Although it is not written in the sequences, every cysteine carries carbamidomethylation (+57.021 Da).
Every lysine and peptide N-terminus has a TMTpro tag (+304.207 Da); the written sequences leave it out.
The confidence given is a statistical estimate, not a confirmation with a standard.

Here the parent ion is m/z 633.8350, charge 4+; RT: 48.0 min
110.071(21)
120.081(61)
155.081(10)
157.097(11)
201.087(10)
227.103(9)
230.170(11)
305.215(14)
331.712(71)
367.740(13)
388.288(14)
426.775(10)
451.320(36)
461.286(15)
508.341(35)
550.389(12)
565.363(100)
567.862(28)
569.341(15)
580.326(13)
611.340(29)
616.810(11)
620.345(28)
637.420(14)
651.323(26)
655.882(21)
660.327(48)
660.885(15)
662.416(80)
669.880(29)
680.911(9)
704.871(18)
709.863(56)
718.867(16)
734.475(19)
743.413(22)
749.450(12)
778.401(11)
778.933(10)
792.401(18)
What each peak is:
- 451.320: y(1) +K
- 508.341: y(2) +G
- 565.363: y(3) +G
- 662.416: y(4) +P
- 331.712: y(4)^2+
- 749.450: y(5) +S
- 426.775: b(2)^2+ +KD
- 718.867: b(8)^2+
- 792.401: b(9)^2+ +F
- 461.286: b(3)-H3PO4^2+
- 616.810: b(6)-H2O^2+
- 620.345: b(7)-H3PO4^2+
- 660.327: b(7)-H2O^2+
- 669.880: b(8)-H3PO4^2+
- 709.863: b(8)-H2O^2+
- 743.413: b(9)-H3PO4^2+
- 778.933: b(10)-H3PO4^2+
- 155.081: int(PG)
- 201.087: int(AE)
- 120.081: immonium F
- 305.215: intact tag
Possible peptides:
1. KDS(ph)GSSSVFAESPGGK - 70%
2. KDSGSS(ph)SVFAESPGGK - 10%
3. KDSGS(ph)SSVFAESPGGK - 10%
4. KDSGSSS(ph)VFAESPGGK - 5%
Localization is not certain.
Observed mass: 2531.311 Da

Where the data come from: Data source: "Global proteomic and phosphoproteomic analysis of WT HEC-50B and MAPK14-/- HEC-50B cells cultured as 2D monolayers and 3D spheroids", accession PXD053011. The sample material stems from Homo sapiens. The study asks how 3D spheroid culture, which mimics malignant peritoneal effusion, changes the proteome and phosphoproteome of high grade endometrial carcinoma cells, and whether the kinase MAPK14 (p38a) is needed for these changes. Wild type and MAPK14 knockout HEC-50B cells were grown as 2D monolayers or 3D spheroids for 12 days in biological triplicate, then TMTpro 16plex labelled and pooled. These runs are the phosphopeptide-enriched fractions of the pooled plex. Conditions of this sample: strain: HEC-50B; material: cells; time: 12 days culture; extract: phosphopeptides (Fe-NTA enrichment); mixed conditions: wild type and MAPK14 knockout, 2D monolayer and 3D spheroid; fraction: 3. The digesting enzyme was trypsin. MS/MS on Orbitrap Exploris 480, fragmentation by HCD.